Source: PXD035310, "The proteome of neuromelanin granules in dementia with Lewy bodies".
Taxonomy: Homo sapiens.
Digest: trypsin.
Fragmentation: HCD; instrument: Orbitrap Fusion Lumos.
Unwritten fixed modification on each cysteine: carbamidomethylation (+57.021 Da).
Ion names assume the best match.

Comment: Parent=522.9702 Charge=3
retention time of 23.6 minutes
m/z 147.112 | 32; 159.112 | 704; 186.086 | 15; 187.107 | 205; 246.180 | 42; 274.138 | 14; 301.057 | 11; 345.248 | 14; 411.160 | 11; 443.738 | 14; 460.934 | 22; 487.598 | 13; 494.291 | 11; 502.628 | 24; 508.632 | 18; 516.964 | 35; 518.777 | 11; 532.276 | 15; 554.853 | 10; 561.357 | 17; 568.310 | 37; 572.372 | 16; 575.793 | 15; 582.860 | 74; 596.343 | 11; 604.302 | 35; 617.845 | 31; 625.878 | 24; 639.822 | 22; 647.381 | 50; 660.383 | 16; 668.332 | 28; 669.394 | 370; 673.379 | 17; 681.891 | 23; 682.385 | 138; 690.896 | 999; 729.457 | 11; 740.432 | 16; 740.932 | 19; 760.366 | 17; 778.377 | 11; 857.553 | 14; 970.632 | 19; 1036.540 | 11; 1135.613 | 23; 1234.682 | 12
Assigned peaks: 147.112 -> y1, 246.180 -> y2, 345.248 -> y3, 572.372 -> y5, 729.457 -> y6, 857.553 -> y7, 970.632 -> y8, 582.860 -> y10^2+, 647.381 -> y11^2+, 690.896 -> y12^2+, 460.934 -> y12^3+, 740.432 -> y13^2+, 187.107 -> b2, 274.138 -> b3, 681.891 -> y12-H2O^2+, 682.385 -> y12-NH3^2+, 159.112 -> a2, 516.964 -> prec-H2O^3+, 411.160 -> internal SEGH, 740.932 -> y13^2+ isotope
Ranked matches: {"SVSEGHLKR(cit)NIVVK": 0.50, "SVSEGHLKRN(deam)IVVK": 0.40}
Localization is not certain.
From protein: Glial fibrillary acidic protein (GFAP, P14136); Taxon: Homo sapiens